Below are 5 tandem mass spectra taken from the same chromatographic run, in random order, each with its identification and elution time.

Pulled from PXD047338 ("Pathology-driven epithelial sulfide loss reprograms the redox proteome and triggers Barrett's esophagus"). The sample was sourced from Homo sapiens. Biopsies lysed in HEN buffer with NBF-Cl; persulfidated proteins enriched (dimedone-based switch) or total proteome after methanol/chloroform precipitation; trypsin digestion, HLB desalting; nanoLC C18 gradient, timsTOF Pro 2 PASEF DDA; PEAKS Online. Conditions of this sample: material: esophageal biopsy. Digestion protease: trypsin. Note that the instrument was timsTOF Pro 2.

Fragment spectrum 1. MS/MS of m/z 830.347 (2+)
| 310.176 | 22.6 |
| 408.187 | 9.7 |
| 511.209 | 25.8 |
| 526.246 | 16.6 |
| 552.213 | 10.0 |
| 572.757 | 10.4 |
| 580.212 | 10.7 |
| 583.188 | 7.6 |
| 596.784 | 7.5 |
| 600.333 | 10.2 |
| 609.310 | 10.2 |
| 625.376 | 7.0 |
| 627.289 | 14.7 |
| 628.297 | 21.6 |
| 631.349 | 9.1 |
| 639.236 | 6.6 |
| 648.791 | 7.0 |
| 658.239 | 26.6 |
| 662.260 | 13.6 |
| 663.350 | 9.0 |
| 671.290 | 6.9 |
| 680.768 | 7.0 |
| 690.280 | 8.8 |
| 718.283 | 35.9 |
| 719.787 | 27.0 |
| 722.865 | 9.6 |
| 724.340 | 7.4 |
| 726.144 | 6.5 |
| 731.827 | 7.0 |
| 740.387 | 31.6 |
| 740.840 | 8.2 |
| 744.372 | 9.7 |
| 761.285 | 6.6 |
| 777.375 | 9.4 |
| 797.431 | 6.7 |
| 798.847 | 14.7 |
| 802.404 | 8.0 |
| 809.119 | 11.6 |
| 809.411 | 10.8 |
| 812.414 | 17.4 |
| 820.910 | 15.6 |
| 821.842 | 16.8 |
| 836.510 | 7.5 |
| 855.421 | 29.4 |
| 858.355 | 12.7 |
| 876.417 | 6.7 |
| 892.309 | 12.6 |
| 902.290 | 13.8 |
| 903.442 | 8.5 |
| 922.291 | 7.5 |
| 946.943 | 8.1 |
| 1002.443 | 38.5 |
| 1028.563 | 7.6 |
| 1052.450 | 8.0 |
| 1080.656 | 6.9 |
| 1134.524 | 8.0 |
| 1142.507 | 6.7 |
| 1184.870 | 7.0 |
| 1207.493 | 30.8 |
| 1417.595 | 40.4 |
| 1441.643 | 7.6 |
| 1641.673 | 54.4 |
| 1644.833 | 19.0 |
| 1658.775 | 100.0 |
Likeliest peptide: (pyro)-QIGGDGM(ox)M(ox)DITDTYK, confident
Matched peaks: 310.18 is y2+; 511.21 is b6+; 526.25 is y4+; 627.29 is y5+; 658.24 is b7+; 680.77 is y12-H2O++; 718.28 is y13++; 740.39 is y6+; 821.84 is parent-NH3++; 855.42 is y7+; 902.29 is b9-H2O+; 1002.44 is y8+
Retention time: 58.2 min

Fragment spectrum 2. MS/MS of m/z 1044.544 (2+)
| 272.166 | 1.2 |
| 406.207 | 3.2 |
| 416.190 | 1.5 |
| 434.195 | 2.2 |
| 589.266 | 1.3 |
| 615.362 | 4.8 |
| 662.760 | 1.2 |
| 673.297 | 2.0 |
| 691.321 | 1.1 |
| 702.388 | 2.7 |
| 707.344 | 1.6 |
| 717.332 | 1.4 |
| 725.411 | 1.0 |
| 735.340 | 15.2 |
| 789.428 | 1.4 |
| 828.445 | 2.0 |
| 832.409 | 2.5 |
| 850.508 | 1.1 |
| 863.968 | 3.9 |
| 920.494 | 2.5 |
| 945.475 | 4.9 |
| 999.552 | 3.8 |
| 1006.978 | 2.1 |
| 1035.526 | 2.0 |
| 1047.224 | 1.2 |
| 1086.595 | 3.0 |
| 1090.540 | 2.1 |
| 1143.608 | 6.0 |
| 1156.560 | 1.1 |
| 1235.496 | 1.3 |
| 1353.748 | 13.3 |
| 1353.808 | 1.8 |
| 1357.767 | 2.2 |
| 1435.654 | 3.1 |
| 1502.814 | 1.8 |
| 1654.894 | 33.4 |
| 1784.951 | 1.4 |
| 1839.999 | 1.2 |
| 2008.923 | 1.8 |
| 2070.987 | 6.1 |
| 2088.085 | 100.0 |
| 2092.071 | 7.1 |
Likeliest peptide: TFGGAPGFPLGSPLSSPVFPR, confident
Matched peaks: 406.21 is a5+; 416.19 is b5-H2O+; 434.20 is b5+; 615.36 is y5+; 702.39 is y6+; 717.33 is b8-H2O+; 735.34 is b8+; 789.43 is y7+; 832.41 is b9+; 920.49 is y19++; 945.48 is b10+; 999.55 is y9+; 1035.53 is parent-H2O++; 1086.60 is y10+; 1143.61 is y11+; 1353.75 is y13+; 1654.89 is y16+; 1840.00 is y19+; 2088.09 is parent+
Retention time: 124.5 min

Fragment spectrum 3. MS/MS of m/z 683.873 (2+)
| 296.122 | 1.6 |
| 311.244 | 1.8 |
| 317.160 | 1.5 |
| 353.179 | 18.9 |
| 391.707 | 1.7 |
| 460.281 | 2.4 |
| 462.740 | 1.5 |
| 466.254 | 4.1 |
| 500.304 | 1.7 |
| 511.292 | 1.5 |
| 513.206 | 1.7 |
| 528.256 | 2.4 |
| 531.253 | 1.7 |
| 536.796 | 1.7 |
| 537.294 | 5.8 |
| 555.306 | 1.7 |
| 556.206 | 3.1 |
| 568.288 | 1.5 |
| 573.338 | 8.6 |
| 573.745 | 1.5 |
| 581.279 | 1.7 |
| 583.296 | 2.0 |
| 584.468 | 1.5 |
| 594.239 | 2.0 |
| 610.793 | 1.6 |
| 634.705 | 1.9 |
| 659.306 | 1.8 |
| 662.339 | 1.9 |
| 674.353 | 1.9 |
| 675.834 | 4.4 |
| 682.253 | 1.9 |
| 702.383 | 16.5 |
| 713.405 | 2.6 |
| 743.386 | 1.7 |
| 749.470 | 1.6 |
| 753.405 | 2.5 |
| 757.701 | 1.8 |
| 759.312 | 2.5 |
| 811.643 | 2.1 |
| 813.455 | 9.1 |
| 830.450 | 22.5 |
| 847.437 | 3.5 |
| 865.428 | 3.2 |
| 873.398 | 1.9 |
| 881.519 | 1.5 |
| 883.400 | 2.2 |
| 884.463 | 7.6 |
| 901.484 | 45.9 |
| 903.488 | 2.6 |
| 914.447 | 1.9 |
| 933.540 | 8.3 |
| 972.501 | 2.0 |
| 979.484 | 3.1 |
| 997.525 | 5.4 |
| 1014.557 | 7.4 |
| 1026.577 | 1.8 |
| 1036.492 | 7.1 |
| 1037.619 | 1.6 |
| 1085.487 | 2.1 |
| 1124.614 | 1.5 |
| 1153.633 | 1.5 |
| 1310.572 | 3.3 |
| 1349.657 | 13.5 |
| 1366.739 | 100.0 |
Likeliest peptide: (pyro)-QLQLAQEAAQKR, confident
Matched peaks: 353.18 is b3+; 466.25 is b4+; 537.29 is b5+; 573.34 is y5+; 702.38 is y6+; 830.45 is y7+; 847.44 is b8-H2O+; 865.43 is b8+; 884.46 is y8-NH3+; 901.48 is y8+; 997.53 is y9-NH3+; 1014.56 is y9+; 1124.61 is y10-H2O+
Retention time: 59.3 min

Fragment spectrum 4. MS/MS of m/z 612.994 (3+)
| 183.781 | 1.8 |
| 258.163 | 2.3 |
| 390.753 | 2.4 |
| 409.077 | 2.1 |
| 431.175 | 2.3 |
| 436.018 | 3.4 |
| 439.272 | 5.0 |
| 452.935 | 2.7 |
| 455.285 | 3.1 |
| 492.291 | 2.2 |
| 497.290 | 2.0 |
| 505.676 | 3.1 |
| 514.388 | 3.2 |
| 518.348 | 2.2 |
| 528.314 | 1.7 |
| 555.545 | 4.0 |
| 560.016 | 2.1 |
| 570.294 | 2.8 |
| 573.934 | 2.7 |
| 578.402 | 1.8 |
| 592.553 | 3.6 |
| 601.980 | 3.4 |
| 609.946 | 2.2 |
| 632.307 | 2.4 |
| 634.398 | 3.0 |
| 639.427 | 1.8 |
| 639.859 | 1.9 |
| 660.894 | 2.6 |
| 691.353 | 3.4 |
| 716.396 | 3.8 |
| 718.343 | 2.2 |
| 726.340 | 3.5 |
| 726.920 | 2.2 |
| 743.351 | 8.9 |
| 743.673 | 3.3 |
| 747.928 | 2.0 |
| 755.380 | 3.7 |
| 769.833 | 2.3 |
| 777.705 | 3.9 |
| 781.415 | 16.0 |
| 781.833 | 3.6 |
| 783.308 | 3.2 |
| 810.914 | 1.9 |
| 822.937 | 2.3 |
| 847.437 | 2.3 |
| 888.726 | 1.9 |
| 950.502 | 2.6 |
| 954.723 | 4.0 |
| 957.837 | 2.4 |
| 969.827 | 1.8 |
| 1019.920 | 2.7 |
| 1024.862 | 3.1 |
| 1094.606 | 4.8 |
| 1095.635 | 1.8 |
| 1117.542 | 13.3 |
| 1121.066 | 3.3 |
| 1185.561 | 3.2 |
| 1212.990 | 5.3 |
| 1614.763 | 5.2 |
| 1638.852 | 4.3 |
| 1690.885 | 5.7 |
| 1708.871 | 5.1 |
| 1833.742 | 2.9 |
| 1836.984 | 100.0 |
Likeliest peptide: KAQKPVKEGQPSPADEK, confident
Matched peaks: 390.75 is b7++; 439.27 is b4-NH3+; 455.29 is b8++; 570.29 is y16+++; 634.40 is b6-H2O+; 639.86 is b12++; 691.35 is y13++; 726.34 is y7-NH3+; 743.35 is y7+; 755.38 is y14++; 781.42 is b15++; 810.91 is y15-NH3++; 1094.61 is b10+; 1185.56 is y11+; 1690.89 is b16+; 1708.87 is y16+
Retention time: 5.2 min

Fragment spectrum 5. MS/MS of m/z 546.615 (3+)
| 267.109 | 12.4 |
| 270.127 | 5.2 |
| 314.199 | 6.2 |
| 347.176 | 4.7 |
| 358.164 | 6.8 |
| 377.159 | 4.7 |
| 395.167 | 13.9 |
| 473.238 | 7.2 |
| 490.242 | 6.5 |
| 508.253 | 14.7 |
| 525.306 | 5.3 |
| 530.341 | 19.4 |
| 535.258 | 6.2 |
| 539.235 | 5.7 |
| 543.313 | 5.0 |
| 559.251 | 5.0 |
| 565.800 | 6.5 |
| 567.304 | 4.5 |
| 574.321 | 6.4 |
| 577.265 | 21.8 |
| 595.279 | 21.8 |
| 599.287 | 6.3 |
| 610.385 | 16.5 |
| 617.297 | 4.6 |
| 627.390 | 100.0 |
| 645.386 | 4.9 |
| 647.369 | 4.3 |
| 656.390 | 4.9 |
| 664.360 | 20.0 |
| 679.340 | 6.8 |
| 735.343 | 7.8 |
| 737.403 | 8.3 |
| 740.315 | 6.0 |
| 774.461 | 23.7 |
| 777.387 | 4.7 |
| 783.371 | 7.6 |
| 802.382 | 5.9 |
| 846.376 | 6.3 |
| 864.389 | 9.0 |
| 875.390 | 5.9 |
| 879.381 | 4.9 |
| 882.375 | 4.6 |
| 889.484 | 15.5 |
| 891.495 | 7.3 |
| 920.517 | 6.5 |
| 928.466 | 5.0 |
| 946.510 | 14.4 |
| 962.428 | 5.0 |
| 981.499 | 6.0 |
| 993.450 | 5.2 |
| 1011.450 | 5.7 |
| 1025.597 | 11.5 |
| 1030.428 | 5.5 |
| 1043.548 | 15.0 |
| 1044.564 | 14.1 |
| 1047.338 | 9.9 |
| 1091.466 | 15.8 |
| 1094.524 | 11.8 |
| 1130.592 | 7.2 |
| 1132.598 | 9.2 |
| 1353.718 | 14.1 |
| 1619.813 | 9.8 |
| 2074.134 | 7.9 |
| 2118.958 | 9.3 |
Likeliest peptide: EHQISPGDFPNLKR, confident
Matched peaks: 267.11 is b2+; 314.20 is y5++; 377.16 is b3-H2O+; 395.17 is b3+; 490.24 is b4-H2O+; 508.25 is b4+; 530.34 is y4+; 565.80 is y10++; 577.27 is b5-H2O+; 595.28 is b5+; 627.39 is y5+; 774.46 is y6+; 846.38 is b8-H2O+; 864.39 is b8+; 889.48 is y7+; 946.51 is y8+; 993.45 is b9-H2O+; 1011.45 is b9+; 1043.55 is y9+; 1091.47 is b10-NH3+; 1130.59 is y10+; 1353.72 is y12-H2O+
Retention time: 50.7 min